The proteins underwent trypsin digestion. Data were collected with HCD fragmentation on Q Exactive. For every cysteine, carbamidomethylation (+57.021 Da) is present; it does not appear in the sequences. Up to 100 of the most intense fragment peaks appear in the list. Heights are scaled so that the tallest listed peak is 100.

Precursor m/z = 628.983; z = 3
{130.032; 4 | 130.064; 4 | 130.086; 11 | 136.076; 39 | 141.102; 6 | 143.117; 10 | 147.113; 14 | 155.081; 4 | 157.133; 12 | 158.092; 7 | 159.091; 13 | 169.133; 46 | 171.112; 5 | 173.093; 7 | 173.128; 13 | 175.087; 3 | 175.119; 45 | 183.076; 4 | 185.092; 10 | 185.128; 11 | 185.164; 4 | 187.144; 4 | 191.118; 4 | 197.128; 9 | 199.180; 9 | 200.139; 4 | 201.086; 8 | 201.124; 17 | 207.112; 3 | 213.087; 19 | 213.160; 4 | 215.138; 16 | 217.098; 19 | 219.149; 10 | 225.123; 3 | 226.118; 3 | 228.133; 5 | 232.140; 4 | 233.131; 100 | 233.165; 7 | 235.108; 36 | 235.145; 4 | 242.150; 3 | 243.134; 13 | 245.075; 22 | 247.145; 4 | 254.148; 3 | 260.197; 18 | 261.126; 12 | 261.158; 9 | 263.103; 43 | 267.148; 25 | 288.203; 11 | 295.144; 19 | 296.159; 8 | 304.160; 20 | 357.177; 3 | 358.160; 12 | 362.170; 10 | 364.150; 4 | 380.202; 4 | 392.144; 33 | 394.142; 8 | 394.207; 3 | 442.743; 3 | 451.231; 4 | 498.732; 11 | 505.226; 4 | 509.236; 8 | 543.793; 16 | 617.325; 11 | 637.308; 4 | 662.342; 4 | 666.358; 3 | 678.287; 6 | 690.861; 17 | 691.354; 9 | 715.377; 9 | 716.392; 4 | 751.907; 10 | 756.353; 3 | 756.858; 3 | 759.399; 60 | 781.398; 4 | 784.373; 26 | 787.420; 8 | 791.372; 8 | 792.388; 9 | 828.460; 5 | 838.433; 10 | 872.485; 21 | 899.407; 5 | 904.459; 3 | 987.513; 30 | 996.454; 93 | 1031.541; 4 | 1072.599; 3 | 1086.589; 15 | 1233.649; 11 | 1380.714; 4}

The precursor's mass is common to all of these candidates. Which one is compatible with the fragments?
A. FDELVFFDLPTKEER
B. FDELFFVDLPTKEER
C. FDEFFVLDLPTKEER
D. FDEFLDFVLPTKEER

B
b and y ions that find a matching peak: 12 for A, 16 for B, 9 for C and 10 for D.

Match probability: 99%
Fragment matches:
- y1, 175.119
- y2, 304.160
- y5, 662.342
- y6, 759.399
- y6++, 380.202
- y7, 872.485
- y8, 987.513
- y9, 1086.589
- y9++, 543.793
- y10, 1233.649
- y10++, 617.325
- y11, 1380.714
- y11++, 690.861
- b2, 263.103
- b3, 392.144
- b4, 505.226
- y1-NH3, 158.092
- a2, 235.108
- a3, 364.150
- int DEL, 358.160
- int FVD, 362.170
- int FFVD, 509.236